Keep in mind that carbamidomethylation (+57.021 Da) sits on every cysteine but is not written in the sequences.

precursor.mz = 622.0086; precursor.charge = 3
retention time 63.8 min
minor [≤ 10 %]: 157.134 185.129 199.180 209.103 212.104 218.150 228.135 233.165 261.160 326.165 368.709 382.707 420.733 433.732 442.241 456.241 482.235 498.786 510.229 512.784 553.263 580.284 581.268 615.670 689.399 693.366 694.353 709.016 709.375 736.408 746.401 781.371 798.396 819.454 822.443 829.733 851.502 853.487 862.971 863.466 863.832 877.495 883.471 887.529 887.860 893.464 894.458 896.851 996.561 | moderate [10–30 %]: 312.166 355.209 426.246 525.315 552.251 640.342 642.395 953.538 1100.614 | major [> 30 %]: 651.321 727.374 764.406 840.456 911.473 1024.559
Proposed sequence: ASQHQVLFLLSDVAHAK (confidence 0.99)
PTMs: none; Calculated mass: 1863.0003 Da; Mass error: +2.0 ppm; Explained intensity: 73%; Bond coverage: 11 of 16; Protein's organism: Homo sapiens; Observed mass: 1863.004 Da
Assignments: 209.103 [internal AH]; 218.150 [y2+]; 228.135 [internal QV]; 233.165 [internal LF-CO]; 261.160 [internal LF]; 326.165 [b6++]; 355.209 [y3+]; 382.707 [b7++]; 420.733 [y8++]; 426.246 [y4+]; 456.241 [b8++]; 512.784 [b9++]; 525.315 [y5+]; 552.251 [b5+]; 640.342 [y6+]; 651.321 [b6+]; 727.374 [y7+]; 736.408 [a7+]; 746.401 [b7-H2O+]; 764.406 [b7+]; 822.443 [y8-H2O+]; 840.456 [y8+]; 893.464 [b8-H2O+]; 911.473 [b8+]; 953.538 [y9+]; 996.561 [a9+]; 1024.559 [b9+]; 1100.614 [y10+]

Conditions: Sample: Homo sapiens. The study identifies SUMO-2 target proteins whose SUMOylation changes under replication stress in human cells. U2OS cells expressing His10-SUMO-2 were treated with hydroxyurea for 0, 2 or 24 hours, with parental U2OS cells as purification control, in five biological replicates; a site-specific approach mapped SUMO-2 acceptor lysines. The sample: strain: U2OS; treatment: hydroxyurea; time: 24 h; extract: His10-SUMO-2 conjugate purification (denaturing). enzyme=trypsin. The data were collected using HCD fragmentation.